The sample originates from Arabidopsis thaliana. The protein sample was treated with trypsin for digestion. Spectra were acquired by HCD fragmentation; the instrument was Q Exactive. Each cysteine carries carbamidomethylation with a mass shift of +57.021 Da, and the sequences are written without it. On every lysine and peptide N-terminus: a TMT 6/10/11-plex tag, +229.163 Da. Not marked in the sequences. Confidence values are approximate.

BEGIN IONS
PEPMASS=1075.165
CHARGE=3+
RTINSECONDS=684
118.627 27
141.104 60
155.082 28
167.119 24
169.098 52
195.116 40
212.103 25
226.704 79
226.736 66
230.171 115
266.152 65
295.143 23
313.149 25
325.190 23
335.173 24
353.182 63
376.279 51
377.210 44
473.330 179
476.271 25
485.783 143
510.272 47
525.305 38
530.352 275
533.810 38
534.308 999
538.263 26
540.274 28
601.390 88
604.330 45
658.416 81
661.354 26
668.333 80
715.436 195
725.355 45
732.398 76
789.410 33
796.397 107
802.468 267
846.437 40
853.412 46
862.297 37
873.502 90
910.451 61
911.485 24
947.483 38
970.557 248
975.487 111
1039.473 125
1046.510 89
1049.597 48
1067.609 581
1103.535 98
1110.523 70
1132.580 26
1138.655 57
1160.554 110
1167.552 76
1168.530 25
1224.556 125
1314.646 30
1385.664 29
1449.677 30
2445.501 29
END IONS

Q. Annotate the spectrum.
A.
  141.104 internal AP-CO
  155.082 internal GP
  167.119 internal PP-CO
  169.098 internal AP
  195.116 internal PP
  212.103 internal GGP
  230.171 whole tag
  266.152 internal APP
  313.149 internal PGAS
  353.182 internal PPAS
  376.279 y1
  377.210 b1
  473.330 y2
  476.271 b2-CH4SO
  485.783 y9++
  525.305 y10-H2O++
  530.352 y3
  534.308 y10++
  540.274 b2
  601.390 y4
  604.330 b3-CH4SO
  658.416 y5
  661.354 b4-CH4SO
  668.333 b3
  715.436 y6
  725.355 b4
  732.398 b5-CH4SO
  789.410 b6-CH4SO
  796.397 b5
  802.468 y7
  846.437 b7-CH4SO
  853.412 b6
  873.502 y8
  910.451 b7
  970.557 y9
  975.487 b8-CH4SO
  1039.473 b8
  1046.510 b9-CH4SO
  1049.597 y10-H2O
  1067.609 y10
  1103.535 b10-CH4SO
  1110.523 b9
  1138.655 y11
  1160.554 b11-CH4SO
  1167.552 b10
  1224.556 b11
  1314.646 b13-CH4SO
  1385.664 b14-CH4SO
  1449.677 b14

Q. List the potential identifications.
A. M(ox)YQGAGGEAGGPGASGM(ox)DDDAPPASGGAGPK
P(correct): 90%
Next best: none close

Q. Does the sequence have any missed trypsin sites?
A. Missed sites: 0.

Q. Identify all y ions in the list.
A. y1, y2, y3, y4, y5, y6, y7, y8, y9, y10 and y11.

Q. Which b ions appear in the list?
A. b1, b2, b3, b4, b5, b6, b7, b8, b9, b10, b11 and b14.

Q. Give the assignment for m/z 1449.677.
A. The signal at m/z 1449.677 is annotated b14: the first 14 residues (MYQGAGGEAGGPGA), charge 1+.